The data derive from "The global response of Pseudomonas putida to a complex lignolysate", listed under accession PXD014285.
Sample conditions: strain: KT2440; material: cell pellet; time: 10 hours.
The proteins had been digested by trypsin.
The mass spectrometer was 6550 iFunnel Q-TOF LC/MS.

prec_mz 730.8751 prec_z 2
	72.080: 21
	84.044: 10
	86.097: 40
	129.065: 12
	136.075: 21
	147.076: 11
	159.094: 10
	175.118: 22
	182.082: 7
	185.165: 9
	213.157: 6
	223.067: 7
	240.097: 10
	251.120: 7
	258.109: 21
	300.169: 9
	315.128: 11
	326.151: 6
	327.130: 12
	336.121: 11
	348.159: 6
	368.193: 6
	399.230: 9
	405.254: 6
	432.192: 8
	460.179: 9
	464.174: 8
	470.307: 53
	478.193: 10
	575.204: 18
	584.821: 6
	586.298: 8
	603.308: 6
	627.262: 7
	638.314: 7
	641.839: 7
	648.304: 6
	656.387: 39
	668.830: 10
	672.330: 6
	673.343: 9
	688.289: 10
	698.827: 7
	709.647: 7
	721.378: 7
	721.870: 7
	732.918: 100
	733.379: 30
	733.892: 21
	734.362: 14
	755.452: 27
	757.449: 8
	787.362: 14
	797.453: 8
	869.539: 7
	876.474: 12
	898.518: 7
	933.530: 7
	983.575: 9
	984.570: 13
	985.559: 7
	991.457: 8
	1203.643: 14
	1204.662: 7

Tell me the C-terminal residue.
Arginine, R.

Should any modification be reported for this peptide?
Negative.

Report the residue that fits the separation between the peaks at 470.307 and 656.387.
Observed difference: 186.080. Matching residue: tryptophan (W). Residue mass: 186.079.

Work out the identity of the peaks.
y1 +R = 175.118; y4 +PVV = 470.307; y5 +W = 656.387; y6 +V = 755.452; y8 +DI = 983.575; y10 +GY = 1203.643; b2 +EQ = 258.109; b3 +G = 315.128; b4 +Y = 478.193; b8 = 991.457; b2-H2O = 240.097; b4-H2O = 460.179; b5-H2O = 575.204; b6-H2O = 688.289; b7-H2O = 787.362; p-H2O++ = 721.870; int(IV-CO) = 185.165; int(IV) = 213.157; int(GYD) = 336.121; int(QGYD) = 464.174; imm. V = 72.080; imm. E-H2O = 84.044; imm. L/I = 86.097; imm. Y = 136.075; imm. W = 159.094

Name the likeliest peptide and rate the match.
EQGYDIVWPVVR
Match probability: 0.99

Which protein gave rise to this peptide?
Tricarboxylate transport protein TctC (PP_1418, Q88N00), residues 245 to 256.

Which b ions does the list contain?
b2, b3, b4 and b8.

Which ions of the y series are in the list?
y1, y4, y5, y6, y8 and y10.